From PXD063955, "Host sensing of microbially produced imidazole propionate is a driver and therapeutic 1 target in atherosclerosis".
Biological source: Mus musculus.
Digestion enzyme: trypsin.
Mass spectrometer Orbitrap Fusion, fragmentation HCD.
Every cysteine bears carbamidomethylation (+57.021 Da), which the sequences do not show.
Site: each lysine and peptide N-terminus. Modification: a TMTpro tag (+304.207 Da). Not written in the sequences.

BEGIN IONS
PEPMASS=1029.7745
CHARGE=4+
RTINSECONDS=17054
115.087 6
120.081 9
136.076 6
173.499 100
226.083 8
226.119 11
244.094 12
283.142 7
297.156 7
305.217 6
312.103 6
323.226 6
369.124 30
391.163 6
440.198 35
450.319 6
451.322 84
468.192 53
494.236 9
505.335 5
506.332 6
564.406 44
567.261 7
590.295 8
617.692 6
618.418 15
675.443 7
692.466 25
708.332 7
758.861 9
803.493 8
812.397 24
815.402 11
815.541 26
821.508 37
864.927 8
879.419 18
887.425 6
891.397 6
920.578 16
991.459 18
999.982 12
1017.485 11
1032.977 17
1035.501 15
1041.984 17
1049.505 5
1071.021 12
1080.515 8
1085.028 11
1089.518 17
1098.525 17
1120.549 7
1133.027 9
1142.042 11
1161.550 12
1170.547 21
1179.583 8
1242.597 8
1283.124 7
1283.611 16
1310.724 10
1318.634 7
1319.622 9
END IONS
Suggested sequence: CPAGVVPACHN(-17.03)SEDTVTISGPQAAVNEFVEQLK (confidence 30%)
Observed mass: 4115.069 Da
Fragment ions:
- 120.081: Imm-F
- 226.083: internal NE-H2O
- 226.119: internal PQ
- 244.094: internal NE
- 283.142: internal GPQ
- 297.156: internal PQA
- 305.217: cleaved tag
- 391.163: internal NEF
- 451.322: y_1
- 564.406: y_2
- 675.443: y_3-NH3
- 692.466: y_3
- 803.493: y_4-H2O
- 821.508: y_4
- 891.397: b_14(2+)
- 920.578: y_5
- 991.459: b_16(2+)
- 1032.977: b_17-H2O(2+)
- 1041.984: b_17(2+)
- 1089.518: b_18-H2O(2+)
- 1098.525: b_18(2+)
- 1133.027: b_19-H2O(2+)
- 1142.042: b_19(2+)
- 1161.550: b_20-H2O(2+)
- 1170.547: b_20(2+)
- 1310.724: y_8
- 1318.634: b_23(2+)